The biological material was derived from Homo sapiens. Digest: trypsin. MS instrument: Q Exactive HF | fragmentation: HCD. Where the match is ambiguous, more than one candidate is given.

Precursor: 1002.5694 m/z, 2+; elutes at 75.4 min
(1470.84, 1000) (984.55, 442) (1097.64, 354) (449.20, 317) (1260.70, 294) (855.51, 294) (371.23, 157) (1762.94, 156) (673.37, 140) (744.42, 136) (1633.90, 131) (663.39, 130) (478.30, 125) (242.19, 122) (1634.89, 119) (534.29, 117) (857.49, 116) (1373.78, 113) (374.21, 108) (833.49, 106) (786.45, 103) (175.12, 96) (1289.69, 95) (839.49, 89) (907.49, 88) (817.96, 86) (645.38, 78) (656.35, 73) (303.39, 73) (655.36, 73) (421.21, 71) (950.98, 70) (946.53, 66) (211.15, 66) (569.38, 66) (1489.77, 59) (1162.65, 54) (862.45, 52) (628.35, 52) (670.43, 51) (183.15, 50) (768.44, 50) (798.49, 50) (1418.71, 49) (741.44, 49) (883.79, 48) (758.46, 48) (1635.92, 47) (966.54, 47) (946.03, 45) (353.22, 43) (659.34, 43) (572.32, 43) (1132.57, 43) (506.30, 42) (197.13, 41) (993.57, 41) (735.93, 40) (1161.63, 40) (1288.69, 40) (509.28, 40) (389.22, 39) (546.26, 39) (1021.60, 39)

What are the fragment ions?
175.12  y1
569.38  y5
670.43  y6
798.49  y8
855.51  y9
984.55  y10
1097.64  y11
1260.70  y12
1373.78  y13
1470.84  y14
735.93  y14++
1633.90  y15
1762.94  y16
946.03  y17++
242.19  b2
371.23  b3
534.29  b4
907.49  b7
966.54  y10-H2O
353.22  b3-H2O
659.34  b12-NH3++
1418.71  b13-NH3
506.30  a4
993.57  p-H2O++
183.15  int. PL-CO
197.13  int. PV
211.15  int. PL
374.21  int. YPL
421.21  int. KEY
946.53  y17++ M+1

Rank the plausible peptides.
IKEYPLYIEGGATPVVVR [almost certain]

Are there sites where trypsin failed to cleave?
Missed cleavage count: 1; located after K2.

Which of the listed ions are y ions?
y1, y5, y6, y8, y9, y10, y11, y12, y13, y14, y15, y16 and y17.